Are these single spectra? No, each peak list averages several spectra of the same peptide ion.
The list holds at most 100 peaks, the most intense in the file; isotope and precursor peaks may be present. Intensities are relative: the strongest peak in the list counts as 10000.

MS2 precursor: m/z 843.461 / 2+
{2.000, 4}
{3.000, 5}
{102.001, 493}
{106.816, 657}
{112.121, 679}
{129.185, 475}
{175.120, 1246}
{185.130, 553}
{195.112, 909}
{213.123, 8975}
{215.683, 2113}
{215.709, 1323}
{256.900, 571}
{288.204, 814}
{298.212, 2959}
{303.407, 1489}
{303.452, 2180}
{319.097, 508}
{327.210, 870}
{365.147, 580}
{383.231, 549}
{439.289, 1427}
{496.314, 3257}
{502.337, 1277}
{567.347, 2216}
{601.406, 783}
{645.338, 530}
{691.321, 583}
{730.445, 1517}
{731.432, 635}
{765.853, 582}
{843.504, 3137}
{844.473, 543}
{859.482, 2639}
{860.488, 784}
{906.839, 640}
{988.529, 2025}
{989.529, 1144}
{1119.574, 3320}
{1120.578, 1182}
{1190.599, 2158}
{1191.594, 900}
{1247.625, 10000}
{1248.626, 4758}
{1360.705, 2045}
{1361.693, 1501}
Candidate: [Acetyl]-IGIIGAMEEEVTLLR (confidence 99%)
Molecular formula: C74H128N18O24S
Monoisotopic mass: 1684.9070 Da
Share of listed intensity explained: 75%
Protein's organism: Escherichia coli
Explained peaks: 1247.625 y11 | 213.123 b2 | 1248.626 y11 isotope | 1119.574 y9 | 496.314 b5 | 298.212 a3 | 859.482 y7 | 567.347 b6 | 1190.599 y10 | 1360.705 y12 | 988.529 y8 | 730.445 y6 | 1361.693 y12 isotope | 439.289 b4 | 502.337 y4 | 175.120 y1 | 1120.578 y9 isotope | 989.529 y8 isotope | 195.112 b2-H2O | 1191.594 y10 isotope | 288.204 y2 | 860.488 y7 isotope | 601.406 y5 | 185.130 a2

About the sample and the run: The sample originates from Escherichia coli. For these spectra the fragmentation method was HCD.